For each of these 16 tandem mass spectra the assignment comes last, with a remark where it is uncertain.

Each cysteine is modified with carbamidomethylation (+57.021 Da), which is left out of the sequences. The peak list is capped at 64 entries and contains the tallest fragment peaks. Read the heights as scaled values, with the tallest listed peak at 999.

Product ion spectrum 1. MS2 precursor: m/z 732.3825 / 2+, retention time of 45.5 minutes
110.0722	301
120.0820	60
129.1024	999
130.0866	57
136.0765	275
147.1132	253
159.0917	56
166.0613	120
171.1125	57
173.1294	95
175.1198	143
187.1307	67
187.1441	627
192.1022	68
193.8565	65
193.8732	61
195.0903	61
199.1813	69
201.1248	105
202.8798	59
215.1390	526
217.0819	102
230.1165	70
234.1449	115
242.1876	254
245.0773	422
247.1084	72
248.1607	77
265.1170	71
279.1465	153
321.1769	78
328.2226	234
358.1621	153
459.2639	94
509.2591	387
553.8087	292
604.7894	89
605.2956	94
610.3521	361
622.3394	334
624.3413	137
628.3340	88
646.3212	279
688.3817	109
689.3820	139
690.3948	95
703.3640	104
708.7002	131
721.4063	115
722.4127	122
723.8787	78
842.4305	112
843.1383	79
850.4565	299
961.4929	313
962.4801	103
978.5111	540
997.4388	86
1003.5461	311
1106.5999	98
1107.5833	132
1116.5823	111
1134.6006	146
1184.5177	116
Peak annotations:
y1: 147.1132
y2: 234.1449
y3: 321.1769
y5: 509.2591
y6: 622.3394
y7: 721.4063
y8: 850.4565
y9: 978.5111
y10: 1106.5999
y10++: 553.8087
y11++: 610.3521
b2: 245.0773
b3: 358.1621
b7: 842.4305
y1-H2O: 129.1024
y1-NH3: 130.0866
y9-NH3: 961.4929
a2: 217.0819
p-NH3++: 723.8787
Best hit: DELKQEVISTSSK, probability 99%
Elemental formula: C61H106N16O25
Source protein: Small ribosomal subunit protein RACK1 (RACK1, P63244)
Position in protein: 268-280
Observed mass: 1462.750 Da

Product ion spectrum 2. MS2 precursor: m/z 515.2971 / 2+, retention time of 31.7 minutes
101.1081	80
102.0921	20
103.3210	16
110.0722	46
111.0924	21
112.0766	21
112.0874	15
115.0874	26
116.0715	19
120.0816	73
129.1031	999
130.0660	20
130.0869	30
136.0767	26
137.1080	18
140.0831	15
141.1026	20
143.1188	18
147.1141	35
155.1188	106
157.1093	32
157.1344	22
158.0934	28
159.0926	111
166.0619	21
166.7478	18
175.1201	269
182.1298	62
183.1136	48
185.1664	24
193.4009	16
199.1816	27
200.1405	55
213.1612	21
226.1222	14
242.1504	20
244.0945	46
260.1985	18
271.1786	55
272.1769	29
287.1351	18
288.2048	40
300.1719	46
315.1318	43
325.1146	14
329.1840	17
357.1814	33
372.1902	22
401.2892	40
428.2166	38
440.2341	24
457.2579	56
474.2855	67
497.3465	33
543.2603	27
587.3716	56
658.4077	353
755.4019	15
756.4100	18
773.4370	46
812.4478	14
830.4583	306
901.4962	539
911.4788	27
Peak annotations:
y1: 175.1201
y2: 288.2048
y3: 474.2855
y4: 587.3716
y5: 658.4077
y6: 773.4370
y7: 830.4583
y8: 901.4962
b2: 200.1405
b4: 372.1902
y1-H2O: 157.1093
y1-NH3: 158.0934
y2-NH3: 271.1786
y3-NH3: 457.2579
y6-NH3: 756.4100
y7-H2O: 812.4478
b2-H2O: 182.1298
b2-NH3: 183.1136
a1: 101.1081
AGD internal: 244.0945
LW-CO internal: 272.1769
LW internal: 300.1719
AGDA internal: 315.1318
GDAL internal: 357.1814
imm R-NH3: 112.0874
imm W: 159.0926
Best hit: KAGDALWLR, probability 99%
Elemental formula: C47H76N14O12
Source protein: Fermitin family homolog 3 (FERMT3, Q86UX7)
Position in protein: 242-250
Observed mass: 1028.580 Da

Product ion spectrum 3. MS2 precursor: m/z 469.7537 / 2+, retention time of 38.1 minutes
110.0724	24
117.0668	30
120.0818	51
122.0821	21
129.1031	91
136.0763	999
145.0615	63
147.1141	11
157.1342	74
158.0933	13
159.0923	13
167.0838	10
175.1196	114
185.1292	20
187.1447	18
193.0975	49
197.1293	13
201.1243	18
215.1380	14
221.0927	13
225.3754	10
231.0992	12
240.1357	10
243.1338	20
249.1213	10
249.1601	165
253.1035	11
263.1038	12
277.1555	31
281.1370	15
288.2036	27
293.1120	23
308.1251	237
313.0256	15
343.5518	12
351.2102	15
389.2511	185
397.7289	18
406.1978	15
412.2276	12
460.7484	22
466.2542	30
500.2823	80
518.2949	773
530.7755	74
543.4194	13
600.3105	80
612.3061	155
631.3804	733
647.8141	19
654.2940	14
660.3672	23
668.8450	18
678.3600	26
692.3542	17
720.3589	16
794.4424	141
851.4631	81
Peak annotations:
y1: 175.1196
y2: 288.2036
y3: 389.2511
y4: 518.2949
y5: 631.3804
y6: 794.4424
y6++: 397.7289
y7: 851.4631
b2: 145.0615
b3: 308.1251
y1-NH3: 158.0933
y4-H2O: 500.2823
a2: 117.0668
p-H2O++: 460.7484
TL-CO internal: 187.1447
GY-CO internal: 193.0975
TL-H2O internal: 197.1293
TL internal: 215.1380
GY internal: 221.0927
ET internal: 231.0992
IE internal: 243.1338
YI-CO internal: 249.1601
YI internal: 277.1555
YIE internal: 406.1978
imm Y: 136.0763
Best hit: SGYIETLR, probability 99%
Elemental formula: C41H67N11O14
Source protein: Keratin, type II cuticular Hb5 (KRT85, P78386)
Position in protein: 173-180
Observed mass: 937.493 Da

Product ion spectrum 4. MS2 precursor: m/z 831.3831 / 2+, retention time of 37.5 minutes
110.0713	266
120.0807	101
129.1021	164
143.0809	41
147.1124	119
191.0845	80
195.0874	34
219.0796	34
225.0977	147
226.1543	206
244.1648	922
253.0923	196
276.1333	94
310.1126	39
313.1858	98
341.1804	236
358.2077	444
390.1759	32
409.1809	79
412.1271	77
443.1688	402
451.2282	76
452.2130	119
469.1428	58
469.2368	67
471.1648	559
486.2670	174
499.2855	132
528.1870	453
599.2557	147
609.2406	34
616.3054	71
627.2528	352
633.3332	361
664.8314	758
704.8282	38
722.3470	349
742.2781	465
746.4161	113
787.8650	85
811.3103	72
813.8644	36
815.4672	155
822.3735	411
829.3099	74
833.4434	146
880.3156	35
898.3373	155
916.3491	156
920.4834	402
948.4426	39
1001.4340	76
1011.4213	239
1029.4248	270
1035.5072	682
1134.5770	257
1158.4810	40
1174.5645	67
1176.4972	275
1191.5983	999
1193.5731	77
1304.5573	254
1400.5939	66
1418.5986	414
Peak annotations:
y1: 147.1124
y2: 244.1648
y3: 358.2077
y4: 486.2670
y5: 633.3332
y6: 746.4161
y7: 833.4434
y8: 920.4834
y9: 1035.5072
y10: 1134.5770
y11: 1191.5983
y12++: 664.8314
y13++: 722.3470
y14++: 787.8650
b2: 219.0796
b4: 471.1648
b5: 528.1870
b6: 627.2528
b7: 742.2781
b8: 829.3099
b9: 916.3491
b10: 1029.4248
b11: 1176.4972
b12: 1304.5573
b13: 1418.5986
y1-H2O: 129.1021
y2-H2O: 226.1543
y3-NH3: 341.1804
y4-NH3: 469.2368
y5-NH3: 616.3054
y11-NH3: 1174.5645
b6-H2O: 609.2406
b9-H2O: 898.3373
b10-H2O: 1011.4213
b11-H2O: 1158.4810
b13-H2O: 1400.5939
a2: 191.0845
a4: 443.1688
a6: 599.2557
a10: 1001.4340
p-H2O++: 822.3735
HG internal: 195.0874
DH-CO internal: 225.0977
DH internal: 253.0923
FQ internal: 276.1333
DHG internal: 310.1126
FQN internal: 390.1759
DHGV internal: 409.1809
imm H: 110.0713
imm F: 120.0807
Best hit: SMDHGVDSSIFQNPK, probability 99%
Elemental formula: C70H108N20O25S
Source protein: Activating signal cointegrator 1 complex subunit 1 (ASCC1, Q8N9N2)
Position in protein: 190-204
Observed mass: 1660.752 Da

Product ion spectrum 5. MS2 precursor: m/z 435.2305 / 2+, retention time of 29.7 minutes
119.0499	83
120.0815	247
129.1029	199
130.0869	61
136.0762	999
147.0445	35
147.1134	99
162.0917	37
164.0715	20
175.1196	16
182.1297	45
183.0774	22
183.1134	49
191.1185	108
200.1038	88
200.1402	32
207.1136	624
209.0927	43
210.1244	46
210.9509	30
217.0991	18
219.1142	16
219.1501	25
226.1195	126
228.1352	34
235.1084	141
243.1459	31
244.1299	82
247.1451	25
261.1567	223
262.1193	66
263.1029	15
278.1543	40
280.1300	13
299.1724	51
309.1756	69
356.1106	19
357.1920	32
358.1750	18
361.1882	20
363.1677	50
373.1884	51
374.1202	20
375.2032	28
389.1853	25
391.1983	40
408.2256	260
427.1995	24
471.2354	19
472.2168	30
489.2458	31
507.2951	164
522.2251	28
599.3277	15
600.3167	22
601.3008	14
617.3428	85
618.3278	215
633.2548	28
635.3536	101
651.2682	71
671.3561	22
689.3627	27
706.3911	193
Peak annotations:
y1: 147.1134
y2: 261.1567
y3: 408.2256
y4: 507.2951
y5: 635.3536
y6: 706.3911
b2: 235.1084
b3: 363.1677
y1-H2O: 129.1029
y1-NH3: 130.0869
y2-H2O: 243.1459
y2-NH3: 244.1299
y3-NH3: 391.1983
y5-NH3: 618.3278
y6-NH3: 689.3627
b2-H2O: 217.0991
a2: 207.1136
AQ internal: 200.1038
QV-CO internal: 200.1402
VF-CO internal: 219.1501
QV internal: 228.1352
VF internal: 247.1451
FN internal: 262.1193
AQV internal: 299.1724
VFN internal: 361.1882
QVF internal: 375.2032
QVFN internal: 489.2458
imm F: 120.0815
imm Y: 136.0762
Best hit: YAQVFNK, probability 99%
Elemental formula: C41H60N10O11
Source protein: eIF5-mimic protein 1 (BZW2, Q9Y6E2)
Position in protein: 111-117
Observed mass: 868.446 Da

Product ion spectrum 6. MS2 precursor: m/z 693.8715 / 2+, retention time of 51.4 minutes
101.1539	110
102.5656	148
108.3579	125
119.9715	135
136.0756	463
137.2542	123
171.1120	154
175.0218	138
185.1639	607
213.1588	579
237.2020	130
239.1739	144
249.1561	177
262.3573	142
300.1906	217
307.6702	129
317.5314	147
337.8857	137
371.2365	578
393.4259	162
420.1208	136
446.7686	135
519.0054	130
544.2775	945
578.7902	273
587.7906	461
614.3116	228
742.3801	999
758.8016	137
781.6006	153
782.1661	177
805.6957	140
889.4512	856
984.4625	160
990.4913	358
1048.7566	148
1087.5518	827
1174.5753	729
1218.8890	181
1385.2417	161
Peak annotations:
y3: 371.2365
y5: 614.3116
y7: 742.3801
y8: 889.4512
y9: 990.4913
y10: 1087.5518
y10++: 544.2775
y11: 1174.5753
y11++: 587.7906
b2: 213.1588
b3: 300.1906
y11-H2O++: 578.7902
a2: 185.1639
Best hit: VLSPTFGAQDPVR, probability 99%
Elemental formula: C62H99N17O19
Source protein: Secernin-2 (SCRN2, Q96FV2)
Position in protein: 331-343
Observed mass: 1385.728 Da

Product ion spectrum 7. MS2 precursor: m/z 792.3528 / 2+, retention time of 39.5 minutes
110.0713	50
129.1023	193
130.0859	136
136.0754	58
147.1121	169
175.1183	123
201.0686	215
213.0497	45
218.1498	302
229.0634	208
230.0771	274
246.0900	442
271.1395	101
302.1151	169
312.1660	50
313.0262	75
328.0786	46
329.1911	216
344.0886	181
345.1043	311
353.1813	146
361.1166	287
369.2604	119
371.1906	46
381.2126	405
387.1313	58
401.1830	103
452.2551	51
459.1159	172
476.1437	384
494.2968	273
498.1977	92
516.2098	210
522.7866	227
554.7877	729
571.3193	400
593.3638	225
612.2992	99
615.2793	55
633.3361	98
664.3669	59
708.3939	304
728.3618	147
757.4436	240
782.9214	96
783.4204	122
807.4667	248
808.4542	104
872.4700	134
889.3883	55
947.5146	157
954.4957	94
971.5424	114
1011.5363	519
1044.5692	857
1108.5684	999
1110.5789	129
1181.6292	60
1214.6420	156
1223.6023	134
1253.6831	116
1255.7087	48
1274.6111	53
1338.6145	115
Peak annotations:
y1: 147.1121
y2: 218.1498
y3: 381.2126
y4: 494.2968
y5: 593.3638
y6: 708.3939
y7: 807.4667
y8: 954.4957
y10: 1108.5684
y10++: 554.7877
y11: 1223.6023
y11++: 612.2992
y12: 1338.6145
b2: 246.0900
b3: 361.1166
b4: 476.1437
y1-H2O: 129.1023
y1-NH3: 130.0859
y9-CH4SO: 947.5146
y10-CH4SO: 1044.5692
y10-CH4SO++: 522.7866
b2-NH3: 229.0634
b3-NH3: 344.0886
b4-NH3: 459.1159
ND internal: 230.0771
PGM[+15.9949] internal: 302.1151
NDD internal: 345.1043
PGM[+15.9949]V internal: 401.1830
PGM[+15.9949]VD internal: 516.2098
PGM[+15.9949]VDV internal: 615.2793
imm Y: 136.0754
Best hit: MNDDPGM[+15.9949]VDVLYAK, probability 99%
Elemental formula: C67H106N16O24S2
Source protein: Activating signal cointegrator 1 complex subunit 1 (ASCC1, Q8N9N2)
Position in protein: 255-268
Observed mass: 1582.691 Da

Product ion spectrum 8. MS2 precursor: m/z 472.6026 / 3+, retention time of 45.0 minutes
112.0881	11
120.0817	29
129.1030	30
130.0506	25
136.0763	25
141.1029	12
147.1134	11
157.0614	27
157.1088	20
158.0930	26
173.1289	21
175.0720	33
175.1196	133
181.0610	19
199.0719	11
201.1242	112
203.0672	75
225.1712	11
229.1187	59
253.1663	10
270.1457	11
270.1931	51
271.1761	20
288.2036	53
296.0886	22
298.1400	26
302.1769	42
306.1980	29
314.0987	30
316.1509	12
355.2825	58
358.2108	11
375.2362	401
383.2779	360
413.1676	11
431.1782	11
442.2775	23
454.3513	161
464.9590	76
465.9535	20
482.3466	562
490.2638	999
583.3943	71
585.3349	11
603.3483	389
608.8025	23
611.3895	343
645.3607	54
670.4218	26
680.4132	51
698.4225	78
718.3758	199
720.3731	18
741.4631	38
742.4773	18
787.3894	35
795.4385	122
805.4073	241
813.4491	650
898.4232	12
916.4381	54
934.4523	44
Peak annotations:
y1: 175.1196
y2: 288.2036
y3: 375.2362
y4: 490.2638
y5: 603.3483
y5++: 302.1769
y6: 718.3758
y7: 805.4073
y8: 934.4523
b2: 270.1931
b3: 383.2779
b4: 482.3466
b5: 611.3895
b5++: 306.1980
b6: 698.4225
b7: 813.4491
y1-H2O: 157.1088
y1-NH3: 158.0930
y2-NH3: 271.1761
y3-NH3: 358.2108
y5-H2O: 585.3349
y7-H2O: 787.3894
y8-H2O: 916.4381
b2-NH3: 253.1663
b6-H2O: 680.4132
b7-H2O: 795.4385
a3: 355.2825
a4: 454.3513
a5: 583.3943
SI-CO internal: 173.1289
SD-CO internal: 175.0720
SI internal: 201.1242
SD internal: 203.0672
VE internal: 229.1187
VES-H2O internal: 298.1400
VES internal: 316.1509
VESD internal: 431.1782
imm R-NH3: 112.0881
Best hit: RLLVESDIN[+0.9840]SIR, probability 99%
Elemental formula: C60H106N18O21
Source protein: Keratin, type I cuticular Ha4 (KRT34, O76011)
Position in protein: 152-163
Observed mass: 1414.786 Da

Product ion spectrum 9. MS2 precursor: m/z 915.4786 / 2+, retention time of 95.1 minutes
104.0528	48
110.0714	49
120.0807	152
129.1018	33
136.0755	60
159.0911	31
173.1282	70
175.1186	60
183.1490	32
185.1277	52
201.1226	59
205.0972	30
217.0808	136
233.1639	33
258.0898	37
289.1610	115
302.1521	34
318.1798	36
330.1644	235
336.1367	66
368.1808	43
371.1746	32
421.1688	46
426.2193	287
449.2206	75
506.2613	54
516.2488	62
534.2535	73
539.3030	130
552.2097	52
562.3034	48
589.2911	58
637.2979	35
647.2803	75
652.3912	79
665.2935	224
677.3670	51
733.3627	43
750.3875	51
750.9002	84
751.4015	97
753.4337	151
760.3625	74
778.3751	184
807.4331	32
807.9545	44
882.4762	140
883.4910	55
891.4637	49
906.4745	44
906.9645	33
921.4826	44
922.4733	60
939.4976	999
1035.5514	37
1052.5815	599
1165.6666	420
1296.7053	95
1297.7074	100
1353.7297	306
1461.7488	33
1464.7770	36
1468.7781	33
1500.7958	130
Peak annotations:
y1: 175.1186
y2: 289.1610
y3: 426.2193
y4: 539.3030
y5: 652.3912
y6: 753.4337
y7: 882.4762
y8: 939.4976
y9: 1052.5815
y10: 1165.6666
y11: 1296.7053
y12: 1353.7297
y12++: 677.3670
y13: 1500.7958
y13++: 750.9002
b2: 217.0808
b3: 330.1644
b5: 534.2535
b6: 665.2935
b7: 778.3751
b8: 891.4637
y8-H2O: 921.4826
y8-NH3: 922.4733
y9-NH3: 1035.5514
b5-H2O: 516.2488
b6-H2O: 647.2803
b7-H2O: 760.3625
a5: 506.2613
a6: 637.2979
a7: 750.3875
p-H2O++: 906.4745
p-NH3++: 906.9645
FG internal: 205.0972
GML internal: 302.1521
IFG internal: 318.1798
FGM internal: 336.1367
IFGM internal: 449.2206
imm M: 104.0528
imm H: 110.0714
imm F: 120.0807
y13++ iso1: 751.4015
y11 iso1: 1297.7074
Best hit: TDIFGMLIGETLIHNR, probability 99%
Elemental formula: C81H132N22O24S
Source protein: Cytosolic phospholipase A2 (PLA2G4A, P47712)
Position in protein: 292-307
Observed mass: 1828.943 Da

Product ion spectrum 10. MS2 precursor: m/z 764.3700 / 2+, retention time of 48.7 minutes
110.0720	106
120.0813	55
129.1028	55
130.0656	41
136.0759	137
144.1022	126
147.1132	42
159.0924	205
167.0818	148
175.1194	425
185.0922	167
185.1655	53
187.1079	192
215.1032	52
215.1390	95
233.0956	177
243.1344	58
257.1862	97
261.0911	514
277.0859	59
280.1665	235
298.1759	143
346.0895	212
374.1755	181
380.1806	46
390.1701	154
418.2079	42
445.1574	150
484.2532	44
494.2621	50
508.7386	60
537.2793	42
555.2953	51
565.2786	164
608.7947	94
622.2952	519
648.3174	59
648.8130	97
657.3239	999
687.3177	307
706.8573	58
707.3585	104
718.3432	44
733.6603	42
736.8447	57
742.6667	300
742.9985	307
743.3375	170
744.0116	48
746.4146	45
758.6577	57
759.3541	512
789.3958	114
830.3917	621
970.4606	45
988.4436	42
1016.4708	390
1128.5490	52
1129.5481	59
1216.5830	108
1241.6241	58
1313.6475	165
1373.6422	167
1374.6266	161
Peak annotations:
y1: 175.1194
y3: 418.2079
y4: 565.2786
y5: 622.2952
y6: 759.3541
y6++: 380.1806
y7: 830.3917
y8: 1016.4708
y8++: 508.7386
y9: 1129.5481
y10: 1216.5830
y10++: 608.7947
y11: 1313.6475
y11++: 657.3239
y12++: 706.8573
b2: 215.1032
y11-H2O++: 648.3174
y11-NH3++: 648.8130
b5-H2O: 494.2621
a2: 187.1079
PS-H2O internal: 167.0818
PS internal: 185.0922
PSL-H2O internal: 280.1665
PSL internal: 298.1759
PSLW internal: 484.2532
PSLWA internal: 555.2953
imm H: 110.0720
imm F: 120.0813
imm W: 159.0924
Best hit: DVPSLWAHGFQDR, probability 99%
Elemental formula: C69H98N20O20
Source protein: Beta-crystallin B3 (CRYBB3, P26998)
Position in protein: 135-147
Observed mass: 1526.725 Da

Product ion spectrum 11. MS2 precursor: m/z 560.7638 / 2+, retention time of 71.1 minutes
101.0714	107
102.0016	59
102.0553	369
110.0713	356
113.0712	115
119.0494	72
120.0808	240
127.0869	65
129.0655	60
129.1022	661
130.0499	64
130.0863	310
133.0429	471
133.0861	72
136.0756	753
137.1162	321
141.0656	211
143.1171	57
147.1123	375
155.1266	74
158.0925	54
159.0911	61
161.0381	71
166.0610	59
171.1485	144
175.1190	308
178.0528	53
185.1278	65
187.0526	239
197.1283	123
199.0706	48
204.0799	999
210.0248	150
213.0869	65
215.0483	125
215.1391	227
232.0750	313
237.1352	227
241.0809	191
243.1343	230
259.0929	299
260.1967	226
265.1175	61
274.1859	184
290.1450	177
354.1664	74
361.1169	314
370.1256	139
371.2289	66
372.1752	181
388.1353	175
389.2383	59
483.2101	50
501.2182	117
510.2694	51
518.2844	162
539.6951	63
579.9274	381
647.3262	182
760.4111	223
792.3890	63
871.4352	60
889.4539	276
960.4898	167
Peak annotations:
y1: 147.1123
y2: 260.1967
y3: 389.2383
y4: 518.2844
y5: 647.3262
y6: 760.4111
y7: 889.4539
y8: 960.4898
b2: 232.0750
b3: 361.1169
y1-H2O: 129.1022
y1-NH3: 130.0863
y3-H2O: 371.2289
y7-H2O: 871.4352
a1: 133.0429
a2: 204.0799
ELE-H2O internal: 354.1664
EEE-H2O internal: 370.1256
ELE internal: 372.1752
EEE internal: 388.1353
ELEE internal: 501.2182
imm E: 102.0553
Best hit: CAELEEELK, probability 90%
Elemental formula: C46H77N11O19S
Observed mass: 1119.513 Da

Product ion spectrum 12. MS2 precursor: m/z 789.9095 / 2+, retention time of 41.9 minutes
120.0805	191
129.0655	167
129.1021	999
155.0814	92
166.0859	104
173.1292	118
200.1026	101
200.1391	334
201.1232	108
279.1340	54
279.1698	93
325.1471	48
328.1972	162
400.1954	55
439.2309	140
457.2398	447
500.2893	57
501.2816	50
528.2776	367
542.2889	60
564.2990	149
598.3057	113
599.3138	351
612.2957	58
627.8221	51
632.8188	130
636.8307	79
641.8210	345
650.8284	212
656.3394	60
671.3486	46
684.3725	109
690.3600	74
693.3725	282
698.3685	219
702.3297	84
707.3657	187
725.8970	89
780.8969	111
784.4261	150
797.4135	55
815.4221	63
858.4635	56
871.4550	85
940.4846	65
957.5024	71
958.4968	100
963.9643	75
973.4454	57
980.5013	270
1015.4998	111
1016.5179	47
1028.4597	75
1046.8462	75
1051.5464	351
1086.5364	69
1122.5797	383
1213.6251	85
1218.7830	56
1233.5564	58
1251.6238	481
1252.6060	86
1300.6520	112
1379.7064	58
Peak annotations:
y1: 166.0859
y2: 279.1698
y5: 564.2990
y10: 980.5013
y11: 1051.5464
y12: 1122.5797
y13: 1251.6238
y14: 1379.7064
y14++: 690.3600
b2: 129.0655
b3: 200.1026
b4: 328.1972
b5: 457.2398
b6: 528.2776
b7: 599.3138
b8: 656.3394
b9: 784.4261
b10: 871.4550
b11: 958.4968
b12: 1015.4998
b14: 1213.6251
b15: 1300.6520
b15++: 650.8284
b16++: 707.3657
b5-H2O: 439.2309
b11-H2O: 940.4846
b14-H2O++: 598.3057
b15-H2O++: 641.8210
b16-H2O++: 698.3685
p-H2O++: 780.8969
GP internal: 155.0814
SL-CO internal: 173.1292
AK internal: 200.1391
SL internal: 201.1232
imm F: 120.0805
Best hit: GAAKEAAGKSSGPTSLF, probability 99%
Elemental formula: C68H111N19O24
Source protein: Heterogeneous nuclear ribonucleoprotein U (HNRNPU, Q00839)
Position in protein: 178-194
Observed mass: 1577.804 Da

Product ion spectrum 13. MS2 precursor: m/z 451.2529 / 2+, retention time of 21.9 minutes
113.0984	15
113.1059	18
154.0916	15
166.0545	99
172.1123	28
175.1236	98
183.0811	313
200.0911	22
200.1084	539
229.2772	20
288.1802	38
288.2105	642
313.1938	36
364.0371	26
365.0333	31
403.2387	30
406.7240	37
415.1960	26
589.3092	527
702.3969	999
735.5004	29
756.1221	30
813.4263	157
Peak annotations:
y4: 589.3092
y5: 702.3969
b2: 313.1938
LWD internal: 415.1960
Best hit: [+43.0058]-RLWDLR, probability 30%; else [+43.0058]-RIWDIR, probability 15%; else [+43.0058]-RIWDLR, probability 10%
The I/L forms fit the peaks equally well.
Observed mass: 900.491 Da

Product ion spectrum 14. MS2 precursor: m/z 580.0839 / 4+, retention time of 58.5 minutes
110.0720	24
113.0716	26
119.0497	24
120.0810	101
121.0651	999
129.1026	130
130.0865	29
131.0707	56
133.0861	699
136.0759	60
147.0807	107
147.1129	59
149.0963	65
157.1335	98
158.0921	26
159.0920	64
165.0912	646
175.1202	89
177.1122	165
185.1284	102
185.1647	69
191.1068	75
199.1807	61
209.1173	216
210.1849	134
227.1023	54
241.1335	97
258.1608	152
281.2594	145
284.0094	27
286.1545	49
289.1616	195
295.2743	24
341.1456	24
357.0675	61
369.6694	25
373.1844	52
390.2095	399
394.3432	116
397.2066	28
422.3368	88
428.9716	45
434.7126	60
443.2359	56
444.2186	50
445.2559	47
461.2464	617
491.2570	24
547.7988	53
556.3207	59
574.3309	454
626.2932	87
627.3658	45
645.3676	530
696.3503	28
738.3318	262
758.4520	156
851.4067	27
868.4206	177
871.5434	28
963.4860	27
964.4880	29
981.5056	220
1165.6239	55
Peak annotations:
y1: 175.1202
y3: 289.1616
y4: 390.2095
y5: 461.2464
y6: 574.3309
y7: 645.3676
y8: 758.4520
y9: 871.5434
y1-NH3: 158.0921
y4-NH3: 373.1844
y5-H2O: 443.2359
y5-NH3: 444.2186
y6-H2O: 556.3207
GGPE internal: 341.1456
GPEI internal: 397.2066
imm W: 159.0920
Best hit: [+42.0106]-LPAVRWVGGPEIELIAIATGGR, probability 90%
Elemental formula: C106H173N29O29
Source protein: T-complex protein 1 subunit epsilon (CCT5, P48643)
Position in protein: 319-340
Observed mass: 2316.306 Da

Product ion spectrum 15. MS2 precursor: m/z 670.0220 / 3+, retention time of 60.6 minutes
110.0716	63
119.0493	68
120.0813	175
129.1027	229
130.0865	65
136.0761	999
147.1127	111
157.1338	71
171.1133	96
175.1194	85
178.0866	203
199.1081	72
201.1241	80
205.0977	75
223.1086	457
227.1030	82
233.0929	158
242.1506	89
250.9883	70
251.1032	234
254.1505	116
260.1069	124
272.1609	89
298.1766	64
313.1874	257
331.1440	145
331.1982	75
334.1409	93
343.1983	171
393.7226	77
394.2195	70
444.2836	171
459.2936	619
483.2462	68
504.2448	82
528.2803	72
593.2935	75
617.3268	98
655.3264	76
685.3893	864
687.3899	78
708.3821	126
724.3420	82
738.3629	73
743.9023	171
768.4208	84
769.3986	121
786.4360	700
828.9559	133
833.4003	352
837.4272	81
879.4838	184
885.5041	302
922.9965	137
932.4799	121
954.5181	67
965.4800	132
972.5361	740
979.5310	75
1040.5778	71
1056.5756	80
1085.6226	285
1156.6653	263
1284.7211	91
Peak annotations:
y1: 147.1127
y4: 459.2936
y6: 685.3893
y6++: 343.1983
y7: 786.4360
y7++: 393.7226
y8: 885.5041
y9: 972.5361
y10: 1085.6226
y11: 1156.6653
y12: 1284.7211
y13++: 708.3821
y14++: 743.9023
y16++: 828.9559
y17++: 879.4838
y18++: 922.9965
b2: 251.1032
b6: 593.2935
b7: 724.3420
y1-H2O: 129.1027
y1-NH3: 130.0865
y7-H2O: 768.4208
y9-H2O: 954.5181
b2-H2O: 233.0929
b3-H2O: 334.1409
b5-H2O: 504.2448
a2: 223.1086
GL internal: 171.1133
TP internal: 199.1081
LS internal: 201.1241
PE internal: 227.1030
GLA internal: 242.1506
TGL-H2O internal: 254.1505
MQ internal: 260.1069
TGL internal: 272.1609
VTP internal: 298.1766
QAL internal: 313.1874
AMQ internal: 331.1440
imm Y: 136.0761
Best hit: YSTGLAMQALSVTPEPSKK, probability 99%
Elemental formula: C88H146N22O29S
Source protein: Cobalamin binding intrinsic factor (CBLIF, P27352)
Position in protein: 224-242
Observed mass: 2007.044 Da

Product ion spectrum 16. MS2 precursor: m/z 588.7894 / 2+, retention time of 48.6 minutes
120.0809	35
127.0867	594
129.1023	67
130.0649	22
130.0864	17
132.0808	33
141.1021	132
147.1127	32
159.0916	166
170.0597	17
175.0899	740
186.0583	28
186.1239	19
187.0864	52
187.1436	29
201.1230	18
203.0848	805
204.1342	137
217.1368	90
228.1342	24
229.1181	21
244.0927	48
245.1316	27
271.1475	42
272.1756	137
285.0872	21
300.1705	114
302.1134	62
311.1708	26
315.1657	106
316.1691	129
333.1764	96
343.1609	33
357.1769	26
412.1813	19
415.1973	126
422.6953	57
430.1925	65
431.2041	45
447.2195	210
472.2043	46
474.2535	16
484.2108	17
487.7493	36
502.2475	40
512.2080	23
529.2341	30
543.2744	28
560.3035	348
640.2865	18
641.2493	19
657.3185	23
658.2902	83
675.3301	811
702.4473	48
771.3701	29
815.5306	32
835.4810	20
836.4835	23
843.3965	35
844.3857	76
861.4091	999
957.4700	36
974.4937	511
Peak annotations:
y1: 147.1127
y2: 204.1342
y3: 333.1764
y4: 447.2195
y5: 560.3035
y6: 675.3301
y7: 861.4091
y7++: 431.2041
y8: 974.4937
y8++: 487.7493
b2: 203.0848
b3: 316.1691
b4: 502.2475
y1-H2O: 129.1023
y1-NH3: 130.0864
y2-H2O: 186.1239
y3-H2O: 315.1657
y4-NH3: 430.1925
y5-NH3: 543.2744
y6-H2O: 657.3185
y7-H2O: 843.3965
y7-NH3++: 422.6953
y8-NH3: 957.4700
a2: 175.0899
a4: 474.2535
DL-CO internal: 201.1230
ML-CO internal: 217.1368
LN internal: 228.1342
DL internal: 229.1181
NE internal: 244.0927
ML internal: 245.1316
LW-CO internal: 272.1756
LW internal: 300.1705
WD internal: 302.1134
DLN internal: 343.1609
LNE internal: 357.1769
LWD internal: 415.1973
DLNE internal: 472.2043
imm W: 159.0916
Best hit: AMLWDLNEGK, probability 99%
Elemental formula: C52H81N13O16S
Source protein: Small ribosomal subunit protein RACK1 (RACK1, P63244)
Position in protein: 216-225
Observed mass: 1175.564 Da

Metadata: Sample origin: Homo sapiens. Peptides were fragmented with HCD.